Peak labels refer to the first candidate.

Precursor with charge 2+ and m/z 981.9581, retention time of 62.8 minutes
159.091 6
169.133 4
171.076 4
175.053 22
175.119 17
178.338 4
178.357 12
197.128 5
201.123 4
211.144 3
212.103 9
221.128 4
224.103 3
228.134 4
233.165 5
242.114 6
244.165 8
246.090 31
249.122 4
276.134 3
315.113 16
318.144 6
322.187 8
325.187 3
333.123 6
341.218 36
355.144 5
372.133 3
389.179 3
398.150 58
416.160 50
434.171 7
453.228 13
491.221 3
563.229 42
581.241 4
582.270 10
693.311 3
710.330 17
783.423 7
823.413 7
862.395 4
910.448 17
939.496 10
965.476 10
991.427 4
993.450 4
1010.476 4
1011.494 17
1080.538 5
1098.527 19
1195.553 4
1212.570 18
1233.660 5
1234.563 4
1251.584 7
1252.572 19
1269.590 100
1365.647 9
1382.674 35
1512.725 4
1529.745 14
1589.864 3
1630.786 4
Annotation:
1269.590 y11
416.160 b4-H2O
563.229 b5-H2O
1382.674 y12
246.090 b2
175.053 b1
1252.572 y11-NH3
1098.527 y9
1212.570 y10
1011.494 y8
175.119 y1
910.448 y7
710.330 y5
315.113 b3-H2O
1529.745 y13
453.228 y3
582.270 y4
1365.647 y12-NH3
322.187 y2
1251.584 y11-H2O
823.413 y6
434.171 b4
333.123 b3
1630.786 y14
581.241 b5
249.122 internal TF
1195.553 y10-NH3
201.123 internal SI
221.128 internal TF-CO
1512.725 y13-NH3
What it could be:
* [Carbamyl]-MASTFIGNSTSIQEMFR, strong
Monoisotopic mass: 1961.8975 Da
Error: +2.1 ppm
Bonds covered: 16 of 16
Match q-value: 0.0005

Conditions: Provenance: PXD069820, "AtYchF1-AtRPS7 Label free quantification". Sampled organism(s): Arabidopsis thaliana. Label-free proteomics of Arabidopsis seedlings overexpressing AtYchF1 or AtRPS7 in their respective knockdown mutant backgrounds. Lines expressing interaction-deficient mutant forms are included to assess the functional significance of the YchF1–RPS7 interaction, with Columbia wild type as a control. Conditions of this sample: material: whole seedlings; time: 11 days old. Digestion enzyme: trypsin. Note that the data were acquired on Orbitrap Fusion Lumos with HCD fragmentation.